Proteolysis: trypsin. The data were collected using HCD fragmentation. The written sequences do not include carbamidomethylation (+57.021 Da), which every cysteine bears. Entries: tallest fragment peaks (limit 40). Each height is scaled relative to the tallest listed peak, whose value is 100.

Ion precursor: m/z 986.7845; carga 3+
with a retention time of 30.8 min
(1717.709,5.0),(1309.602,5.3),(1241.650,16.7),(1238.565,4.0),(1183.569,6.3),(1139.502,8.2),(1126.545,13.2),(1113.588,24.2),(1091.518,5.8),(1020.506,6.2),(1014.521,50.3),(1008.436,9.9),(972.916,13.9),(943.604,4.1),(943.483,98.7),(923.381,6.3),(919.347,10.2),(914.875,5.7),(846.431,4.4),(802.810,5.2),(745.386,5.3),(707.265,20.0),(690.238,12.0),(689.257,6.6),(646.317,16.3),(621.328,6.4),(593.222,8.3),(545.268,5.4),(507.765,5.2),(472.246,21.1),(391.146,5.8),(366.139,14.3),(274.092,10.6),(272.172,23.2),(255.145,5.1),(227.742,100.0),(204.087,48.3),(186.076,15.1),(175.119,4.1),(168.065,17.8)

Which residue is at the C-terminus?
Arginine, R.

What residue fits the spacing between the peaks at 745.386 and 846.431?
gap=101.045; residue=threonine (T); residue mass=101.048

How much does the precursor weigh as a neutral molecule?
In daltons, 2957.332, from (m/z − 1.00728) × 3.

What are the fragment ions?
175.119 [y1]; 272.172 [y2]; 545.268 [y5]; 646.317 [y6]; 745.386 [y7]; 846.431 [y8]; 943.483 [y9]; 472.246 [y9 2+]; 1014.521 [y10]; 507.765 [y10 2+]; 1113.588 [y11]; 1241.650 [y12]; 621.328 [y12 2+]; 1020.506 [y20 2+]; 1126.545 [y22 2+]; 1183.569 [y23 2+]; 391.146 [b4]; 593.222 [b6]; 707.265 [b7]; 919.347 [b9]; 1717.709 [b17]; 255.145 [y2-NH3]; 689.257 [b7-H2O]; 690.238 [b7-NH3]

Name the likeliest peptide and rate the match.
TSSDMANPDPDGSQNSLQVAPTVTSGEPR
Confidence: very strong, 99%

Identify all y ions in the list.
y1, y2, y5, y6, y7, y8, y9, y10, y11, y12, y20, y22 and y23.

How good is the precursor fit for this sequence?
The m/z calculates to 986.7842, so the error is +0.3 ppm.